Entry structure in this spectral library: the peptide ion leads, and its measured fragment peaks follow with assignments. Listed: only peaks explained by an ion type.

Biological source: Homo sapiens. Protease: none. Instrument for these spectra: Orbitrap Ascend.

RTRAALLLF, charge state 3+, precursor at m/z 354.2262
120.08 89 immonium F
166.09 25 y1
207.63 6 b3^2
457.30 5 a4
485.29 6 b4
528.34 18 a5
556.33 28 b5
641.42 100 a6
669.41 36 b6
Match confidence: 99%

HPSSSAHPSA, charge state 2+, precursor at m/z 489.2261
110.07 68 immonium H
157.10 12 internal PS-28
185.09 16 internal PS
235.12 60 b2
274.14 76 y3
343.65 7 b7-18^2
539.26 12 a6
549.24 11 b6-18
567.25 47 b6
656.30 10 y7
676.32 25 a7
686.30 51 b7-18
704.31 64 b7
743.33 29 y8
840.38 100 y9
870.39 16 b9-18
888.40 18 b9
Match confidence: 99%